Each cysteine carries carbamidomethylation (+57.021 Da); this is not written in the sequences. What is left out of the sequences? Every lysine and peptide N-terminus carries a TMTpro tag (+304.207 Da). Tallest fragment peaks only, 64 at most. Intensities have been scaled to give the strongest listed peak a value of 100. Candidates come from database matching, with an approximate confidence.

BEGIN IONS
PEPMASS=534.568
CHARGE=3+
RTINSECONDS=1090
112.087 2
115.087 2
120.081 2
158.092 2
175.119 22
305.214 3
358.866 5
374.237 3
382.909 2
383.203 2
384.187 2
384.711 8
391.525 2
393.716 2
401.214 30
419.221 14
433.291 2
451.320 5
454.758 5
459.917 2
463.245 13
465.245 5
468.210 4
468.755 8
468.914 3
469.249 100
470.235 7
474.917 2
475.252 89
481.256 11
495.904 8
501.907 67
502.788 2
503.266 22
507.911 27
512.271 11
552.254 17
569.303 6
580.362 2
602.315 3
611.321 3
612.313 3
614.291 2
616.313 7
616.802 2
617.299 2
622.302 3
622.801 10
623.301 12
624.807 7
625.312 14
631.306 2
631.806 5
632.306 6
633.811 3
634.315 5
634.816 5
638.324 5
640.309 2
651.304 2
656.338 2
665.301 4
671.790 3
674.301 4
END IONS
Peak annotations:
* 112.087 = immonium R-NH3
* 120.081 = immonium F
* 158.092 = y1-NH3
* 175.119 = y1
* 305.214 = whole tag
* 383.203 = y3-H2O
* 384.187 = y3-NH3
* 384.711 = b3++
* 401.214 = y3
* 419.221 = b4-H3PO4++
* 465.245 = b1
* 468.210 = b4++
* 468.755 = b5-H3PO4++
* 470.235 = y4-H3PO4
* 501.907 = prec-H3PO4+++
* 552.254 = b6-H3PO4++
* 569.303 = y5-H3PO4
* 612.313 = b2
* 665.301 = b8-H3PO4++
Best match: CFRS[Phospho]VS[Phospho]PER (0.99)
Mods: phosphorylation on S4 and phosphorylation on S6; Molecular formula: C55[13C]7H103N17[15N]2O24P2S; Explained intensity: 33%; Source protein: Zinc finger protein 638 (ZNF638, Q14966)

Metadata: The material is from Homo sapiens. The study examines the dependency of acute leukemia cells on noncanonical PI3Kγ signaling, including PAK1 as a substrate, and the effects of the PI3Kγ inhibitor eganelisib. These runs are two injections of one TMTpro-18plex multiplexed phosphopeptide-enriched sample, so the conditions are mixed within each run. Experimental condition: extract: phosphopeptide enrichment (Fe-NTA). Digestion was done with trypsin. The mass spectrometer used was Orbitrap Fusion Lumos, with HCD as the fragmentation method.